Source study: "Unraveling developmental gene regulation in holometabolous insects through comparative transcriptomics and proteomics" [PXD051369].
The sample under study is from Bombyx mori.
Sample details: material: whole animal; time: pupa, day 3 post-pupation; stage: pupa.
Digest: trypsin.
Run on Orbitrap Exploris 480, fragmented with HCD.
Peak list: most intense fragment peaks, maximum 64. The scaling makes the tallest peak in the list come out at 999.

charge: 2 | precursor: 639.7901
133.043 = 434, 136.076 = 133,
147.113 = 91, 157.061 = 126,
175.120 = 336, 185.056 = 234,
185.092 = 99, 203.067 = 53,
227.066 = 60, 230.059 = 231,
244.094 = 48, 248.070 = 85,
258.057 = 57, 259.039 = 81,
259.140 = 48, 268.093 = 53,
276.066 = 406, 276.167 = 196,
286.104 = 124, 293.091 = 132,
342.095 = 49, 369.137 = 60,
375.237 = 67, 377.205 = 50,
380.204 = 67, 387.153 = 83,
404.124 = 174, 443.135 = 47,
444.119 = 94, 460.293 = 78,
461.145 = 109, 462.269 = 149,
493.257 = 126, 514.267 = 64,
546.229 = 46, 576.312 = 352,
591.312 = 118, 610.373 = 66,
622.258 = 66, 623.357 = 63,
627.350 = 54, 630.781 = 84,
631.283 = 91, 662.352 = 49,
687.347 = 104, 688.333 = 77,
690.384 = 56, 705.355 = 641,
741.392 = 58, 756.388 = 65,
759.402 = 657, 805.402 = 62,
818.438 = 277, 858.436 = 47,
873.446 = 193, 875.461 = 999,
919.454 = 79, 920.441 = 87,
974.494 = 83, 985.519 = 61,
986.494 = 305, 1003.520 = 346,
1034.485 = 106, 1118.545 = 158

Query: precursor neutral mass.
Mass (neutral) 1277.566 Da, computed as (m/z − 1.00728) × 2.

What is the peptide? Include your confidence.
C[Carbamidomethyl]DQGLENSVTR
Match confidence: very strong

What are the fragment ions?
  175.120 y1+
  276.167 y2+
  375.237 y3+
  462.269 y4+
  576.312 y5+
  705.355 y6+
  818.438 y7+
  875.461 y8+
  1003.520 y9+
  1118.545 y10+
  276.066 b2+
  404.124 b3+
  461.145 b4+
  259.140 y2-NH3+
  687.347 y6-H2O+
  688.333 y6-NH3+
  858.436 y8-NH3+
  986.494 y9-NH3+
  493.257 y9-H2O++
  258.057 b2-H2O+
  443.135 b4-H2O+
  444.119 b4-NH3+
  133.043 a1+
  248.070 a2+
  630.781 precursor-H2O++
  631.283 precursor-NH3++
  244.094 int(DQ)
Looks chimeric with: DSTTNPSDATLR/2 at m/z 639.30, with b2+ 203.067, y6+ 662.352, y7+ 759.402, y8+ 873.446, y9+ 974.494